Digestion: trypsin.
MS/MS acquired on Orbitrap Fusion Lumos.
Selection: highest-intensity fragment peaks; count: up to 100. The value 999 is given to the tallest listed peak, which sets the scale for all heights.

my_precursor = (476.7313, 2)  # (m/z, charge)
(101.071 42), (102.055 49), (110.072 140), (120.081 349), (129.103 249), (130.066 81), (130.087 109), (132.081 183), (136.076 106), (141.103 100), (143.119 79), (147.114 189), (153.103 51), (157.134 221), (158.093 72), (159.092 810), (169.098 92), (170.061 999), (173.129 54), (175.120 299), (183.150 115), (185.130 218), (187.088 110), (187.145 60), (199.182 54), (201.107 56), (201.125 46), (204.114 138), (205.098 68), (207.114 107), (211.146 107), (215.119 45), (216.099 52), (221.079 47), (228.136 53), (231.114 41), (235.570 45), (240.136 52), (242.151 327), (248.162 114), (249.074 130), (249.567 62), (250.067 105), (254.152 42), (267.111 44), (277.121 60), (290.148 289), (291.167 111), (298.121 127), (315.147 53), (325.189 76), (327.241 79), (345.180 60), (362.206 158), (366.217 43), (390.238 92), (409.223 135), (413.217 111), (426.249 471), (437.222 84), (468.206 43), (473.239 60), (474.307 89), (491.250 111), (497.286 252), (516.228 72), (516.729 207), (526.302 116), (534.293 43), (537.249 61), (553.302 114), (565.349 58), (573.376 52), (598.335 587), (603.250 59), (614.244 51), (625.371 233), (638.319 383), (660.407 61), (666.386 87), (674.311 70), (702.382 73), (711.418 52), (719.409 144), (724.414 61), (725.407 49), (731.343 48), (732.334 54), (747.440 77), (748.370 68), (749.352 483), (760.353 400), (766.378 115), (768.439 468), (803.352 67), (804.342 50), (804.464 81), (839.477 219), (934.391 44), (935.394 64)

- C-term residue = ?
  K = lysine.

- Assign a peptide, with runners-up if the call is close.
    WQFENTK (99%)

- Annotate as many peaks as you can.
  101.07 imm. Q; 102.06 imm. E; 120.08 imm. F; 129.10 y1-H2O; 130.09 y1-NH3; 147.11 y1; 159.09 imm. W; 248.16 y2; 298.12 b2-NH3; 315.15 b2; 345.18 y3-NH3; 362.21 y3; 473.24 y4-H2O; 491.25 y4; 638.32 y5; 748.37 y6-H2O; 749.35 y6-NH3; 766.38 y6